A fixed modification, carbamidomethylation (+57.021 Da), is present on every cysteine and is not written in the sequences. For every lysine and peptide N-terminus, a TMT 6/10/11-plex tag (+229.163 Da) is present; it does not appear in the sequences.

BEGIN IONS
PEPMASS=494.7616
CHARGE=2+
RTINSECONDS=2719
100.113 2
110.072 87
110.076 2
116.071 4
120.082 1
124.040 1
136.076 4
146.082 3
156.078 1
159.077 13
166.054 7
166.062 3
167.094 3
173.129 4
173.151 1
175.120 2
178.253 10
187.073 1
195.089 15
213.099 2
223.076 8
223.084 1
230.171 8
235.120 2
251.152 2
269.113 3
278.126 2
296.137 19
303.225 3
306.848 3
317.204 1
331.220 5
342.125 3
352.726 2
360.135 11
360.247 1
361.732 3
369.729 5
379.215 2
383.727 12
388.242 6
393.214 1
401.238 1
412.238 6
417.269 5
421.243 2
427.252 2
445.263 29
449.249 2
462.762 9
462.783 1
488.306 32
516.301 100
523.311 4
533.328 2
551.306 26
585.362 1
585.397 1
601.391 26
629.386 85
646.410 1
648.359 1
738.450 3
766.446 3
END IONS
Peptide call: TNAIHGM(+15.99)
Reliability: 0.98
Alternatives: nothing close
Modifications: oxidation on M7; Mass error: +7.7 ppm; Share of listed intensity explained: 81%; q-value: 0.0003; Organism: Desulfitobacterium hafniense
Explained peaks:
166.054  y1
223.076  y2
360.135  y3
331.220  b1
445.263  b2
516.301  b3
629.386  b4
766.446  b5
383.727  b5²⁺
412.238  b6²⁺
159.077  y2-CH4SO
296.137  y3-CH4SO
342.125  y3-H2O
427.252  b2-H2O
303.225  a1
417.269  a2
488.306  a3
601.391  a4
738.450  a5
462.762  parent-CH4SO²⁺
167.094  int. HG-CO
195.089  int. HG
251.152  int. IH
110.072  H immonium
230.171  tag ion

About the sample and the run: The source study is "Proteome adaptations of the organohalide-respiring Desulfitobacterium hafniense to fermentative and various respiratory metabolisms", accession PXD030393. Origin (species): Desulfitobacterium hafniense DCB-2. Sample details: strain: DCB-2; material: cells; extract: OFF-Gel peptide fraction; fraction: 10. The enzyme used for digestion was trypsin. Fragmentation by HCD; spectra measured on Orbitrap Fusion Lumos.